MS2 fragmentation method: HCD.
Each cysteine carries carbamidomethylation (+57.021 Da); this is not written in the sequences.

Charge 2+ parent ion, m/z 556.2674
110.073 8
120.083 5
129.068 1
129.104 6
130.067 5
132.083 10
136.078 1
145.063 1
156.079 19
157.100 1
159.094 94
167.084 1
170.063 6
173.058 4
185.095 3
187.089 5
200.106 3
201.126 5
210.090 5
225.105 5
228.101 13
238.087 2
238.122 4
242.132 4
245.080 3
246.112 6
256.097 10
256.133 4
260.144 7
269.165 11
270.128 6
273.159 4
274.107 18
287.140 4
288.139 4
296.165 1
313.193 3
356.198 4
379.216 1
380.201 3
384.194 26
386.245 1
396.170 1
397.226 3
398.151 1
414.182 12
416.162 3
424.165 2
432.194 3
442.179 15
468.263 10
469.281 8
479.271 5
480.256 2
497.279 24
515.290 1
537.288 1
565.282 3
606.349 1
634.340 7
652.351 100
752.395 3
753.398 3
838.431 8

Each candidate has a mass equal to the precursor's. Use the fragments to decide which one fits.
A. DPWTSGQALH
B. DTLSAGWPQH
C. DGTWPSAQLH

DGTWPSAQLH (C). The b and y ions that match come to 3 for A, 1 for B and 8 for C.

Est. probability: 99%
What each peak is:
mz,ion
110.073,imm(H)
145.063,a2
156.079,y1
157.100,int PS-28
159.094,imm(W)
167.084,int PS-18
173.058,b2
185.095,int PS
200.106,int AQ
238.122,int PSA-18
246.112,a3
256.097,b3-18
256.133,int PSA
260.144,int TW-28
269.165,y2
270.128,int TW-18
274.107,b3
287.140,int SAQ
288.139,int TW
313.193,int AQL
379.216,y3-18
380.201,y3-17
384.194,int PSAQ
397.226,y3
442.179,b4-18
468.263,y4
497.279,int PSAQL
537.288,y5-18
634.340,y6-18
652.351,y6
838.431,y7